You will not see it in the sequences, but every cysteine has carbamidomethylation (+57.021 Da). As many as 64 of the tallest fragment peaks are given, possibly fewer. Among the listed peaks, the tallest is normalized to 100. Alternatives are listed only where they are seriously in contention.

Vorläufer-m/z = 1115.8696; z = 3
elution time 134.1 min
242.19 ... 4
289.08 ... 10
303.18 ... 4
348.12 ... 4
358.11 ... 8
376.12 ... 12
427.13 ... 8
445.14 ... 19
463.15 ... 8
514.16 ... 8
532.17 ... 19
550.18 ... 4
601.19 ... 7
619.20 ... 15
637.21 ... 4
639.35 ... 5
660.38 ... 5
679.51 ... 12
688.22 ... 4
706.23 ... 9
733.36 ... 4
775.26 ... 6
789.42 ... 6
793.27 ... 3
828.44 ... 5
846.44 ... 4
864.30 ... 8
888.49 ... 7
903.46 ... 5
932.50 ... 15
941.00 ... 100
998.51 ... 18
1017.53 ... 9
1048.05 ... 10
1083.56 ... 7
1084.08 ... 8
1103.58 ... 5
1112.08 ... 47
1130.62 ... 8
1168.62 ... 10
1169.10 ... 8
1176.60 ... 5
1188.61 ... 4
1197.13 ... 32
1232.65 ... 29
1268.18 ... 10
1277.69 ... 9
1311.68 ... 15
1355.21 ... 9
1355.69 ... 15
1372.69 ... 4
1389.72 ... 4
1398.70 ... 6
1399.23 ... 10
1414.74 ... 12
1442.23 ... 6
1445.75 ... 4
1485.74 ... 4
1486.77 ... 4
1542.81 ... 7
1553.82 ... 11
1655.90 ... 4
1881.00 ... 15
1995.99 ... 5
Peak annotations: y2 (303.18), y5 (660.38), y6 (789.42), y7 (888.49), y8 (1017.53), y9 (1130.62), y10 (1277.69), y10²⁺ (639.35), y11 (1414.74), y12 (1542.81), y13 (1655.90), y13²⁺ (828.44), y15 (1881.00), y15²⁺ (941.00), y16 (1995.99), y16²⁺ (998.51), y17²⁺ (1048.05), y18²⁺ (1083.56), y19²⁺ (1112.08), y20²⁺ (1168.62), y21²⁺ (1197.13), y22²⁺ (1232.65), y23²⁺ (1268.18), y24²⁺ (1311.68), y25²⁺ (1355.21), y26²⁺ (1398.70), y27²⁺ (1442.23), y28²⁺ (1485.74), b2 (289.08), b3 (376.12), b4 (463.15), b5 (550.18), b6 (637.21), y15-NH3²⁺ (932.50), y19-NH3²⁺ (1103.58), y21-NH3²⁺ (1188.61), y26-H2O²⁺ (1389.72), b3-H2O (358.11), b4-H2O (445.14), b5-H2O (532.17), b6-H2O (619.20), b7-H2O (706.23), b8-H2O (793.27), b9-H2O (864.30), a3 (348.12)
Candidate sequences:
1) (ac)-MDSSSSSSAAGLGAVDPQLQHFIEVETQKQR (0.99)
PTMs: acetylation on the N-terminus; Elemental formula: C140H225N41O52S; Calculated monoisotopic mass: 3344.5943 Da; Explained intensity: 81%; Cleavages seen: 25 of 30; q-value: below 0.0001; Observed mass: 3344.587 Da

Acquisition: Species in the dataset: Homo sapiens and Mus musculus. Cleavage enzyme: trypsin. The mass spectrometer used for acquisition was Q Exactive.